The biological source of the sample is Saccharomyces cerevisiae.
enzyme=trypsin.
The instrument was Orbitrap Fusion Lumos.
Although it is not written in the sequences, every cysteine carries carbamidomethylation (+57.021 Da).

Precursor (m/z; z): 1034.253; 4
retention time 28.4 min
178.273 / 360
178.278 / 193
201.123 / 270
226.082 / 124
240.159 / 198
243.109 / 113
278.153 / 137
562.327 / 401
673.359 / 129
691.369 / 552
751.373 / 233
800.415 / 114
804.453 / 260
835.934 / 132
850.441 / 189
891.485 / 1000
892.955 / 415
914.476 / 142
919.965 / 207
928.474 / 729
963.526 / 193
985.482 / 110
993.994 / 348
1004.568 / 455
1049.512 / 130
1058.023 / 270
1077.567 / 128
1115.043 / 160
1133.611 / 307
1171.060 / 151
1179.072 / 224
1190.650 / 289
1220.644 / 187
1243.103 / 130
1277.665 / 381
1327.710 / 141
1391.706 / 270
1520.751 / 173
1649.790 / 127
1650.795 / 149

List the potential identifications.
DISIANHVINIHTGNANAMQNQQEENGSEISIEKMKR
P(correct): 99%
Other candidates: nothing close

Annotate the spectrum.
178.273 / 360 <none>
178.278 / 193 <none>
201.123 / 270 <a2>
226.082 / 124 <none>
240.159 / 198 <none>
243.109 / 113 <QN internal>
278.153 / 137 <none>
562.327 / 401 <none>
673.359 / 129 <none>
691.369 / 552 <none>
751.373 / 233 <b7>
800.415 / 114 <b15 2+>
804.453 / 260 <none>
835.934 / 132 <b16 2+>
850.441 / 189 <b8>
891.485 / 1000 <none>
892.955 / 415 <b17 2+>
914.476 / 142 <none>
919.965 / 207 <b18-NH3 2+>
928.474 / 729 <b18 2+>
963.526 / 193 <b9>
985.482 / 110 <b19-NH3 2+>
993.994 / 348 <b19 2+>
1004.568 / 455 <none>
1049.512 / 130 <b20-NH3 2+>
1058.023 / 270 <b20 2+>
1077.567 / 128 <b10>
1115.043 / 160 <b21 2+>
1133.611 / 307 <none>
1171.060 / 151 <none>
1179.072 / 224 <b22 2+>
1190.650 / 289 <b11>
1220.644 / 187 <none>
1243.103 / 130 <b23 2+>
1277.665 / 381 <none>
1327.710 / 141 <b12>
1391.706 / 270 <none>
1520.751 / 173 <none>
1649.790 / 127 <none>
1650.795 / 149 <none>